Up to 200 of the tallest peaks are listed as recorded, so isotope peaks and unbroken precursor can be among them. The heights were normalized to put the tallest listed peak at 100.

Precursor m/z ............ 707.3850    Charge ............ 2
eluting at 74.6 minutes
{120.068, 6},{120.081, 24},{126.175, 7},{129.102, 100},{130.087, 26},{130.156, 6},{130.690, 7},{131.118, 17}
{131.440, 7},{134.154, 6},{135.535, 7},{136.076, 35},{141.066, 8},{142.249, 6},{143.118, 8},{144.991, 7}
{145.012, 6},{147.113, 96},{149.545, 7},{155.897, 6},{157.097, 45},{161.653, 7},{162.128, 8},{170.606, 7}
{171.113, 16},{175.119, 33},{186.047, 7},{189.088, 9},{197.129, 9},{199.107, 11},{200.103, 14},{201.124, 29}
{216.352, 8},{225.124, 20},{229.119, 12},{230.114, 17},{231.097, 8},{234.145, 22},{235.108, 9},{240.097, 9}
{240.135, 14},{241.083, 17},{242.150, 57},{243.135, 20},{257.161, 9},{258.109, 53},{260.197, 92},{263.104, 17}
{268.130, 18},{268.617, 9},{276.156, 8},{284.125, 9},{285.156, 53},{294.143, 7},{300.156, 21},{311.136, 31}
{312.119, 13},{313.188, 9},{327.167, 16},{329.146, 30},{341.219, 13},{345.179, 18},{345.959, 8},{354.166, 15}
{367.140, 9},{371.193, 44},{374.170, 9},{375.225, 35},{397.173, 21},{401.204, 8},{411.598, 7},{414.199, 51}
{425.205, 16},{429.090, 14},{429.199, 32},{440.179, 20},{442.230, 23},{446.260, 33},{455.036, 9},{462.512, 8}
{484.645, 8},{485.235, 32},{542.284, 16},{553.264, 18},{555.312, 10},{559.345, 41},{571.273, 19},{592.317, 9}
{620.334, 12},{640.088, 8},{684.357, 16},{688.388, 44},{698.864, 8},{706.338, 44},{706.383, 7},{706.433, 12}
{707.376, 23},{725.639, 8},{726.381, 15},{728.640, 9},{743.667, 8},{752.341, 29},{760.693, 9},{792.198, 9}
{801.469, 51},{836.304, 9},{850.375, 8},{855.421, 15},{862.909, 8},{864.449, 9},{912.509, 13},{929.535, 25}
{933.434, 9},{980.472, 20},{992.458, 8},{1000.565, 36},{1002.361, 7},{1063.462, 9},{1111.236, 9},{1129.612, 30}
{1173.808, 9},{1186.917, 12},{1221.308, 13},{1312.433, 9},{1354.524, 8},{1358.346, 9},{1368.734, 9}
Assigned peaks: a1 = 129.102, y1 = 147.113, y2 = 260.197, QL internal = 242.150, b2 = 285.156, QE internal = 258.109, b3 = 414.199, y7 = 801.469, b1 = 157.097, y6 = 688.388, QLE internal = 371.193, y5 = 559.345, y9 = 1000.565, y3 = 375.225, y4 = 446.260, ELAD internal = 429.199, b4 = 485.235, QEA-H2O internal = 311.136, QEA internal = 329.146, y10 = 1129.612, DI-CO internal = 201.124, y1-NH3 = 130.087, y8 = 929.535, EAQL internal = 442.230, b3-NH3 = 397.173, LAD internal = 300.156, LE-H2O internal = 225.124, LE internal = 243.135, b2-NH3 = 268.130, QE-CO internal = 230.114, b6 = 726.381, b7 = 855.421, AQ internal = 200.103, y8-NH3 = 912.509, DI internal = 229.119, y11-H2O^2 = 620.334, AQL internal = 313.188, a2 = 257.161, QE-H2O internal = 240.097, precursor-NH3^2 = 698.864
Assignment: [Carbamyl]-LQEAQLELADIK [99%]
Modified residues: carbamylation on the N-terminus
Theoretical neutral mass: 1412.7511 Da
Explained intensity: 57%
Backbone bonds with an ion: 11 of 11
Organism: Homo sapiens
Neutral mass: 1412.755 Da

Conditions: The analysed material came from Homo sapiens. Recorded for this sample: clinical group: histologically normal; time: adult; material: heart; extract: basic reversed-phase peptide fractionation; method: basic reversed-phase fractionation, LTQ Orbitrap Elite; fraction: 13. Protease used: trypsin. Tandem mass spectra were obtained by HCD.